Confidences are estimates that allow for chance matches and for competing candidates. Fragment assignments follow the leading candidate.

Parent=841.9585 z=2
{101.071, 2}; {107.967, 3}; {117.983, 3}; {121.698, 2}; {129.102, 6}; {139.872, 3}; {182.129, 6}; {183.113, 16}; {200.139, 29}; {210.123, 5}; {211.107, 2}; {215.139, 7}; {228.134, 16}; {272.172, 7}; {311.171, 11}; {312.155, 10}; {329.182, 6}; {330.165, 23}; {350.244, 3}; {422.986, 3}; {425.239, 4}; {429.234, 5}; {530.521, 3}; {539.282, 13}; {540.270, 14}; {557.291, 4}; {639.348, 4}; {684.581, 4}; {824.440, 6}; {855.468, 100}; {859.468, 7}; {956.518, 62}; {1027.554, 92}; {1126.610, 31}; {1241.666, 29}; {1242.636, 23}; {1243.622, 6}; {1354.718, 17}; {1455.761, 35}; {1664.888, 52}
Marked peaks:
  272.172 y2
  855.468 y8
  956.518 y9
  1027.554 y10
  1126.610 y11
  1241.666 y12
  1354.718 y13
  1455.761 y14
  228.134 b2
  329.182 b3
  557.291 b5
  639.348 y6-H2O
  210.123 b2-H2O
  211.107 b2-NH3
  311.171 b3-H2O
  312.155 b3-NH3
  425.239 b4-NH3
  539.282 b5-H2O
  540.270 b5-NH3
  101.071 a1
  200.139 a2
  215.139 int(TL)
  330.165 int(TLD)
  429.234 int(VTLD)
Peptide: QVTLDVATPTNLGTPR - 99%
Calculated mass: 1681.8999 Da
Error: +1.5 ppm
Explained intensity: 78%
Backbone bonds with an ion: 8 of 15
Protein: Terribly reduced optic lobes, isoform BD (trol, A0ACD4DAU3)
Protein's organism: Drosophila melanogaster
Precursor neutral mass: 1681.902 Da

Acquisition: Origin (species): Drosophila melanogaster. The sample: strain: w1118; material: sperm from seminal vesicles; time: 7 days old; medium: cornmeal medium. Protein cleavage by trypsin. Acquired on Q Exactive.